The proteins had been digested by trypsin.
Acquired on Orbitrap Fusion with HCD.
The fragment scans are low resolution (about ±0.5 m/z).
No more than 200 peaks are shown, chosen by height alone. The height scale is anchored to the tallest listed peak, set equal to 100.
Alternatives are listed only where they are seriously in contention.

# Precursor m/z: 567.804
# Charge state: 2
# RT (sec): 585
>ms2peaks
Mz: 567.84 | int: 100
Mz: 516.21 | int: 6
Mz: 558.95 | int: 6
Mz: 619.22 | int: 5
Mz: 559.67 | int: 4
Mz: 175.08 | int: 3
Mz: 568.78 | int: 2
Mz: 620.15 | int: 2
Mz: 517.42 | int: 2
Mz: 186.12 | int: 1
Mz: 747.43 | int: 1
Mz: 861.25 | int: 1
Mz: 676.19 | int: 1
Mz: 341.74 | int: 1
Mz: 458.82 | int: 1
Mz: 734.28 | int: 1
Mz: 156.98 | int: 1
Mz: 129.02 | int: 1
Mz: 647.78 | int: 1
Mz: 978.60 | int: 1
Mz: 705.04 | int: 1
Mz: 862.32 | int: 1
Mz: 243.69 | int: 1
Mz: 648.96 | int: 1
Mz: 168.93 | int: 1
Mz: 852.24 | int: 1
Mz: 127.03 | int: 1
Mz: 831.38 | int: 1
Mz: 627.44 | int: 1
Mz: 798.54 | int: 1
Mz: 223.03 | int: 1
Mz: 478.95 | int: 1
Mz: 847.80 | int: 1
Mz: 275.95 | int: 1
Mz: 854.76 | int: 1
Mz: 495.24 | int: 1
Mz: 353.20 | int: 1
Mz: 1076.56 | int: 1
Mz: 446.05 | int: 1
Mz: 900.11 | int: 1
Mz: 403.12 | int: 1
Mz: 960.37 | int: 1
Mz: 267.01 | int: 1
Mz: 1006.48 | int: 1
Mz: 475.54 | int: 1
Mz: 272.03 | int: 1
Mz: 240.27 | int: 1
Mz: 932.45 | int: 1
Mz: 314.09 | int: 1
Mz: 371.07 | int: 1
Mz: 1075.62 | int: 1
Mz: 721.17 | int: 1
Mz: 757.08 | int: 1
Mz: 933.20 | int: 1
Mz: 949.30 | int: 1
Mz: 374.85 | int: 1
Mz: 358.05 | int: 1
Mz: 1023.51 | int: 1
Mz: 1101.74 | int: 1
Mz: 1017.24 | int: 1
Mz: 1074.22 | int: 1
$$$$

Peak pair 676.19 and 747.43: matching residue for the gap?
The gap comes to 71.24. The residue that fits is alanine (A), residue mass 71.04.

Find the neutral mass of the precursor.
Subtract 1.00728 from the m/z and multiply the result by 2: 1133.593 Da.

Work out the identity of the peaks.
a1 at 129.02; y1-18 at 156.98; y1 at 175.08; a2 at 275.95; y3-17 at 371.07; b3 at 403.12; y5 at 516.21; parent-18(2+) at 558.95; parent-17(2+) at 559.67; b5 at 619.22; b5 M+1 at 620.15; b6 at 676.19; b7 at 747.43; y8 at 831.38; b8 at 861.25; b8 M+1 at 862.32; b9 at 960.37; y9 at 978.60

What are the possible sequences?
RFVTDGANVR - 99%

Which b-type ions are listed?
b3, b5, b6, b7, b8 and b9.

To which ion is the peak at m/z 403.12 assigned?
m/z 403.12 represents b3, namely the first 3 residues (RFV), charge 1+.